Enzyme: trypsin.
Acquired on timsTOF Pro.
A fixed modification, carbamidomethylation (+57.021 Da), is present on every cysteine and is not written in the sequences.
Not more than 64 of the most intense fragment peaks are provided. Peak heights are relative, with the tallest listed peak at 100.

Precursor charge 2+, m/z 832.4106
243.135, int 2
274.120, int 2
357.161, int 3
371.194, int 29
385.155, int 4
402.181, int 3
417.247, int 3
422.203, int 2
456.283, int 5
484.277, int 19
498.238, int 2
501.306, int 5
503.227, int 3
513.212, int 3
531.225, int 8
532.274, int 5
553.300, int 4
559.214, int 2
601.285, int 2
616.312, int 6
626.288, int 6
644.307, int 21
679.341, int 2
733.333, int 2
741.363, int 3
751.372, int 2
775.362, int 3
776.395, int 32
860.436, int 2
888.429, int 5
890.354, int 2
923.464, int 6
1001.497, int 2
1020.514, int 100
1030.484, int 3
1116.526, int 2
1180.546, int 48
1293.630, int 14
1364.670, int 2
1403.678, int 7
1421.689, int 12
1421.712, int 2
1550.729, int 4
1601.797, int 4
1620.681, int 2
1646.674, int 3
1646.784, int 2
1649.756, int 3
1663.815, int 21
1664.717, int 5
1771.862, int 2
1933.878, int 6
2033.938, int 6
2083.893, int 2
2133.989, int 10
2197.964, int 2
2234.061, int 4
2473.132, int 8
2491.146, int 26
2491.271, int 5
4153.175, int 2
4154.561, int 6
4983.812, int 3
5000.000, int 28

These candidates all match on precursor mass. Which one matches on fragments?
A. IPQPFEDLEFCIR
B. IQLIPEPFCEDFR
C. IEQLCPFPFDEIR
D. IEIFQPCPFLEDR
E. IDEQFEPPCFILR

IEQLCPFPFDEIR, candidate C. The b and y ion matches total 1 for A, 1 for B, 16 for C, 7 for D and 1 for E.

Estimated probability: 99%
Labelled peaks:
b2: 243.14
int. LC: 274.12
b3: 371.19
int. QLC: 402.18
y3: 417.25
a4: 456.28
b4: 484.28
int. EQLC: 531.23
y4: 532.27
a5: 616.31
b5: 644.31
y5: 679.34
b6: 741.36
y6: 776.40
a7: 860.44
b7: 888.43
y7: 923.46
y8: 1020.51
y9: 1180.55
y10: 1293.63
y11-H2O: 1403.68
y11: 1421.69
y12: 1550.73
precursor: 1663.82